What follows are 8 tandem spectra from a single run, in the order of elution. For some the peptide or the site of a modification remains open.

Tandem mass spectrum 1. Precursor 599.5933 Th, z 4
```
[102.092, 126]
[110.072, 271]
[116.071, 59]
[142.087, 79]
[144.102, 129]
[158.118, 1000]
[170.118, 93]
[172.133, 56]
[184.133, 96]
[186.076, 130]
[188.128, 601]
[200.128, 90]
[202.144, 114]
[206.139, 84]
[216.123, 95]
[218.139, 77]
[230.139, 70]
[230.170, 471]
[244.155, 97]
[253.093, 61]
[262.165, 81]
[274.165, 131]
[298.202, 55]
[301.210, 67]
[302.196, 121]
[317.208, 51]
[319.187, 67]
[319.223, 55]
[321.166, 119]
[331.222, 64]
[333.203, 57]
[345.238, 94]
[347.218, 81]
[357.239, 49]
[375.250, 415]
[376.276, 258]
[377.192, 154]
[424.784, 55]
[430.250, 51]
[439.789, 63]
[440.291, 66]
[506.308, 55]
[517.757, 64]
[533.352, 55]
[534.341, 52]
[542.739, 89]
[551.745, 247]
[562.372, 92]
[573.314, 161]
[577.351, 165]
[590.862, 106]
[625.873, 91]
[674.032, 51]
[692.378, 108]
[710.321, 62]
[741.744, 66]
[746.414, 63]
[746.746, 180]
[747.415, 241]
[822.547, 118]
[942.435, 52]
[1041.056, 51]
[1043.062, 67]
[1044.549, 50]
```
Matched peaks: {"376.276": "y1", "424.784": "y3++", "625.873": "y7++", "301.210": "b1", "430.250": "b2", "573.314": "b6++", "674.032": "b12+++", "230.170": "intact tag"}
Shortlist:
1. (tmt)-AENEK(tmt)DATTEK(tmt)N(deam)K(tmt) (prob. 40%)
2. something else (prob. 60%)

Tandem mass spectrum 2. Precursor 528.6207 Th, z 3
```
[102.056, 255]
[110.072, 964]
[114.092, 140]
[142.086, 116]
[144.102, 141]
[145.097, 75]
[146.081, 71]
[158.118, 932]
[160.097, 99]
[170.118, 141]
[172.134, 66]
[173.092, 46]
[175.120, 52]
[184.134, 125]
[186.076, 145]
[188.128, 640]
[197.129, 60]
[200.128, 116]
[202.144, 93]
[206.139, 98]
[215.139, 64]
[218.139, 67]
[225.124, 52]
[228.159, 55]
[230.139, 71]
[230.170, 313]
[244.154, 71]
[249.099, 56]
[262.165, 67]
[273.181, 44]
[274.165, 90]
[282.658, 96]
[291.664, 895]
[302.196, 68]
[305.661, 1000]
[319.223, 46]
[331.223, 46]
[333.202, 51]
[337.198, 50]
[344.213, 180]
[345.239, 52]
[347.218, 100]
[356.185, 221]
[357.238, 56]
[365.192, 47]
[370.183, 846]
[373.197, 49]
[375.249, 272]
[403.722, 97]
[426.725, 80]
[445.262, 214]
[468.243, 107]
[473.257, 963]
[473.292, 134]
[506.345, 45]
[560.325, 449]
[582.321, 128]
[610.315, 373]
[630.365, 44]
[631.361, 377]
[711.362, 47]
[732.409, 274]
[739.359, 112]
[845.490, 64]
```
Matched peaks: {"473.292": "y2", "560.325": "y3", "631.361": "y4", "732.409": "y5", "845.490": "y6", "344.213": "b1", "473.257": "b2", "610.315": "b3", "305.661": "b3++", "739.359": "b4", "370.183": "b4++", "426.725": "b5++", "468.243": "b6-H2O++", "445.262": "a2", "582.321": "a3", "711.362": "a4", "145.097": "internal-TA-CO", "173.092": "internal-TA", "197.129": "internal-LT-H2O", "215.139": "internal-LT", "102.056": "immonium E", "110.072": "immonium H", "230.170": "intact tag"}
Shortlist:
1. (tmt)-NEHELTASD(-h2o)K(tmt) (prob. 90%)

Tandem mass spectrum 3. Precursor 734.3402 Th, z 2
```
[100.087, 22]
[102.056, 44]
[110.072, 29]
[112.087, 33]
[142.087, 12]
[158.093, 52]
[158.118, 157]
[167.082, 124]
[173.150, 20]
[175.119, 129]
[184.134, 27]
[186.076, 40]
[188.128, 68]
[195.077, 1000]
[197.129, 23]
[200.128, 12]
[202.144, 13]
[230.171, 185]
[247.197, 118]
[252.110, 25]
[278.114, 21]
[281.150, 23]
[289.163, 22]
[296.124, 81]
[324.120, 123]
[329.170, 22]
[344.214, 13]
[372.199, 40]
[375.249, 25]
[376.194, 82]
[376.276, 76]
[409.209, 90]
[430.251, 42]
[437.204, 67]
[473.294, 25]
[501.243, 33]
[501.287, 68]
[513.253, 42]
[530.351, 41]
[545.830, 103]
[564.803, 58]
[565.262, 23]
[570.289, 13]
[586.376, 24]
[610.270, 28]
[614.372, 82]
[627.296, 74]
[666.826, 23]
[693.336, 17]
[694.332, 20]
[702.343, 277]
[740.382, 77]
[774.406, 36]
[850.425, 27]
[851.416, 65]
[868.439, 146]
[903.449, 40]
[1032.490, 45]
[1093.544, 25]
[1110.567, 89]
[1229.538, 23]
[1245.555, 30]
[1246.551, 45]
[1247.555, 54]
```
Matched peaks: {"175.119": "y1", "430.251": "b2", "501.287": "b3", "614.372": "b4", "774.406": "b5", "903.449": "b6", "1032.490": "b7", "158.093": "y1-NH3", "372.199": "y3-CH4SO", "501.243": "y4-CH4SO", "473.294": "a3", "586.376": "a4", "702.343": "p-CH4SO++", "102.056": "immonium E", "112.087": "immonium R-NH3", "230.171": "intact tag"}
Shortlist:
1. (tmt)-E(me)GALC(cam)EENM(ox)R (prob. 40%)
2. something else (prob. 60%)

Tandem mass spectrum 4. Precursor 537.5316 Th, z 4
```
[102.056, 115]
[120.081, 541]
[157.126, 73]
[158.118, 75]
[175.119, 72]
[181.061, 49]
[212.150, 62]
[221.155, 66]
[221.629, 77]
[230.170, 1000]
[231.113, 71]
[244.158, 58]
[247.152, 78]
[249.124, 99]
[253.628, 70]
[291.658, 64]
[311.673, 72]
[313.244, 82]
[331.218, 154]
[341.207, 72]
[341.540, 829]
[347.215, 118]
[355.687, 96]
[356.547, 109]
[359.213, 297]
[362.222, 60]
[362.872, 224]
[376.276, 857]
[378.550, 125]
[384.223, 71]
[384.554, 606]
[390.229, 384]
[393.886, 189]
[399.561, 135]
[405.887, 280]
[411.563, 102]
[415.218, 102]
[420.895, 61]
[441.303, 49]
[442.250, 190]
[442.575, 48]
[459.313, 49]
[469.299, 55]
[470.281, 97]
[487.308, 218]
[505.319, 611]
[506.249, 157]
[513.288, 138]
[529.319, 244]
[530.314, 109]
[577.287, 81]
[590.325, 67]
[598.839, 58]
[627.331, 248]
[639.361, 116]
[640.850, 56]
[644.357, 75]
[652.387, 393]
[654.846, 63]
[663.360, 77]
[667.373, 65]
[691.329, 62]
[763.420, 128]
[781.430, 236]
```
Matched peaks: nothing assigned
Shortlist: unidentified

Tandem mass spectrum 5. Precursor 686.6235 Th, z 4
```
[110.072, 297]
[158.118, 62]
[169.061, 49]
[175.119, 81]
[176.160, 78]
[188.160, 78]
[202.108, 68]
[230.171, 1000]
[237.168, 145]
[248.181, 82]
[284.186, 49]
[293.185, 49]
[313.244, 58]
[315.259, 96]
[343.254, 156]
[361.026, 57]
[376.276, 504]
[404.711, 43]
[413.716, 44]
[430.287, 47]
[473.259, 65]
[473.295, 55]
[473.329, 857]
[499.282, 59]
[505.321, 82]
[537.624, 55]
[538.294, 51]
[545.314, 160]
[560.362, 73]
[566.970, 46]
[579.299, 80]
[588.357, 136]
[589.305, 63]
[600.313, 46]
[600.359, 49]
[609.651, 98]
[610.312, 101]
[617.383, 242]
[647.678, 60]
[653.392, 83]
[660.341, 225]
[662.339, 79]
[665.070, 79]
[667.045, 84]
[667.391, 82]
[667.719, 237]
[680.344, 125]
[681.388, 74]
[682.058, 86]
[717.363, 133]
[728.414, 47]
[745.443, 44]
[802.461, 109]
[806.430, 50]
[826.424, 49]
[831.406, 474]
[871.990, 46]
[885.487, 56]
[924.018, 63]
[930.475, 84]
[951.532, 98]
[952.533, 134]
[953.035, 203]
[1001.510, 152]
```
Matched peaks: {"376.276": "y1", "473.329": "y2", "237.168": "y2++", "560.362": "y3", "617.383": "y4", "745.443": "y5", "802.461": "y6", "343.254": "b1", "430.287": "b2", "545.314": "b3", "660.341": "b4", "717.363": "b5", "831.406": "b6", "930.475": "b7", "1001.510": "b8", "499.282": "b10+++", "537.624": "b11+++", "609.651": "b13+++", "600.359": "y4-NH3", "728.414": "y5-NH3", "315.259": "a1", "473.295": "internal-K(tmt)N(deam)", "681.388": "internal-AHK(tmt)N(deam)", "110.072": "immonium H", "230.171": "intact tag"}
Shortlist:
1. (tmt)-LSDDGNVAHK(tmt)N(deam)SELGQGSPK(tmt) at M+2 (prob. 85%)
2. something else (prob. 15%)

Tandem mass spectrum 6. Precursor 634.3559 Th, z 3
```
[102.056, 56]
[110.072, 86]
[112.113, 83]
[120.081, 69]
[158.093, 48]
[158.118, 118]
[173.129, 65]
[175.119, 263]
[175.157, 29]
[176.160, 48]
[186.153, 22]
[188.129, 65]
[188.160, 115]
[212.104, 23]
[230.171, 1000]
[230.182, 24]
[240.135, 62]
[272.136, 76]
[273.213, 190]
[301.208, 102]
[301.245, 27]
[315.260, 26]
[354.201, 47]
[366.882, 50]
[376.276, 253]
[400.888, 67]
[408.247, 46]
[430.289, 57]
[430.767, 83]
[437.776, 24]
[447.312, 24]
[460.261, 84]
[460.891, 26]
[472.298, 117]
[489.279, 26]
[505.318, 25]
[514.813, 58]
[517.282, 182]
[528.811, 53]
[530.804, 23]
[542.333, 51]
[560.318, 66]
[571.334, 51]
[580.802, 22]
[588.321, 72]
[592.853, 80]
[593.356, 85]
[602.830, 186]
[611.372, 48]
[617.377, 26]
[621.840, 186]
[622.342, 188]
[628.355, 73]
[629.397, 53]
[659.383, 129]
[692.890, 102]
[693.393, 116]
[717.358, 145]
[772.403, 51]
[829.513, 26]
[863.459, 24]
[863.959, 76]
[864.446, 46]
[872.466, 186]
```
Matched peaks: {"175.119": "y1", "489.279": "y4", "560.318": "y5", "659.383": "y6", "528.811": "b6++", "621.840": "b8++", "158.093": "y1-NH3", "272.136": "y2-NH3", "628.355": "p-H2O+++", "102.056": "immonium E", "230.171": "intact tag", "622.342": "b8++ iso1"}
Shortlist:
1. (tmt)-K(tmt)ATD(-h2o)AEADVASLNR (prob. 10%)
2. (tmt)-K(tmt)ATDAE(-h2o)ADVASLNR (prob. 10%)
3. (tmt)-K(tmt)ATDAEAD(-h2o)VASLNR (prob. 10%)
4. something else (prob. 70%)

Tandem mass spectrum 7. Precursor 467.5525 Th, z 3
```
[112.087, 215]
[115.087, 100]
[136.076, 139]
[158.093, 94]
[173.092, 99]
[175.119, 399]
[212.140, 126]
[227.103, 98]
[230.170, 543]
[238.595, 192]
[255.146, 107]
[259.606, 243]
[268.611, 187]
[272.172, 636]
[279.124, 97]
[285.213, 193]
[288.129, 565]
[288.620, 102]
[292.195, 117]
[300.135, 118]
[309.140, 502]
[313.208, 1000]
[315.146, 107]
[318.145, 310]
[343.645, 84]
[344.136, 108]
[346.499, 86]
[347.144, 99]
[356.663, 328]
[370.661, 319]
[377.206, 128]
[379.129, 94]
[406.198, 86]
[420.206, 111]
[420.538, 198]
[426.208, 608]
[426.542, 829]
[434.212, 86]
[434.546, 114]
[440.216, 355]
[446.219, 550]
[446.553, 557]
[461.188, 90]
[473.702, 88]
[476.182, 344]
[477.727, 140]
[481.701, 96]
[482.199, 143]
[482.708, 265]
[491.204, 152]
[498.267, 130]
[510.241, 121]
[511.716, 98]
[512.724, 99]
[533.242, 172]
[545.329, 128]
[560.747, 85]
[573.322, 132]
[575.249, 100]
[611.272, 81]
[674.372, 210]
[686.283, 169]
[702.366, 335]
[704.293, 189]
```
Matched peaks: {"175.119": "y1", "272.172": "y2", "268.611": "y4++", "318.145": "y5++", "512.724": "y8++", "377.206": "b1", "158.093": "y1-NH3", "255.146": "y2-NH3", "259.606": "y4-H2O++", "309.140": "y5-H2O++", "573.322": "b3-CH4SO", "702.366": "b4-CH4SO", "446.219": "p-CH4SO+++", "112.087": "immonium R-NH3", "136.076": "immonium Y", "230.170": "intact tag", "446.553": "p-CH4SO+++ iso1"}
Shortlist:
1. (tmt)-M(ox)PYEVPEPR with a calcium ion in place of two protons (+37.947 Da); the site is not settled (prob. 90%)

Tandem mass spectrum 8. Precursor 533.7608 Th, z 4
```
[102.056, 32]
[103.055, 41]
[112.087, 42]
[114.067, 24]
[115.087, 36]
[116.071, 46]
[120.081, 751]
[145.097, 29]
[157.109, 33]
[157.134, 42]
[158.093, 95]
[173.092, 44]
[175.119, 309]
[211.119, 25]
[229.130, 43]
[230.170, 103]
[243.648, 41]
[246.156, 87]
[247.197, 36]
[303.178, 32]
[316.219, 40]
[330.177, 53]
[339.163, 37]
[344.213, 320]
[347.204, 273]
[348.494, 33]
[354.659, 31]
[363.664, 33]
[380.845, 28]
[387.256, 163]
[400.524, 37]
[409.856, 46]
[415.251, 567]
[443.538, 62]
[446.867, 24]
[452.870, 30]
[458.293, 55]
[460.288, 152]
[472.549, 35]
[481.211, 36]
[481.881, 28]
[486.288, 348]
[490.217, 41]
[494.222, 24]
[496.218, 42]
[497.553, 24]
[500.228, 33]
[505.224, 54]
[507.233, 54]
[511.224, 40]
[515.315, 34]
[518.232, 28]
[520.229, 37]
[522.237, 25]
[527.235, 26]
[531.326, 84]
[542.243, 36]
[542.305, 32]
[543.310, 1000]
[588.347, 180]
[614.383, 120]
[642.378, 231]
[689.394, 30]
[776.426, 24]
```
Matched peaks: {"175.119": "y1", "246.156": "y2", "347.204": "y3", "460.288": "y4", "531.326": "y5", "588.347": "y6", "689.394": "y7", "776.426": "y8", "344.213": "b1", "415.251": "b2", "486.288": "b3", "543.310": "b4", "642.378": "b5", "157.109": "y1-H2O", "158.093": "y1-NH3", "229.130": "y2-NH3", "330.177": "y3-NH3", "316.219": "a1", "387.256": "a2", "458.293": "a3", "515.315": "a4", "614.383": "a5", "145.097": "internal-TA-CO", "173.092": "internal-TA", "102.056": "immonium E", "112.087": "immonium R-NH3", "120.081": "immonium F", "230.170": "intact tag"}
Shortlist:
1. (tmt)-NAAGVFSEPSESTGAITAR and a calcium ion in place of two protons (+37.947 Da), position not fixed by the fragments (prob. 90%)

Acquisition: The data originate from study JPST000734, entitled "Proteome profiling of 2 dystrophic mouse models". The biological source of the sample is Mus musculus. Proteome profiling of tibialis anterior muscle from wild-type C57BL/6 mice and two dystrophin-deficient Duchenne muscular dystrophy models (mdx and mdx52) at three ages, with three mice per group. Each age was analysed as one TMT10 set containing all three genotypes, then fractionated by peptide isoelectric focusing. Recorded for this sample: strain: C57BL/6 background; material: tibialis anterior muscle; health: mixed: healthy and Duchenne muscular dystrophy models; time: 16 weeks of age; multiplexed genotypes: wild type, mdx, mdx52 (3 mice each); fraction: IEF fraction 53. Proteolytic enzyme: trypsin. Mass spectrometer Q Exactive, fragmentation HCD.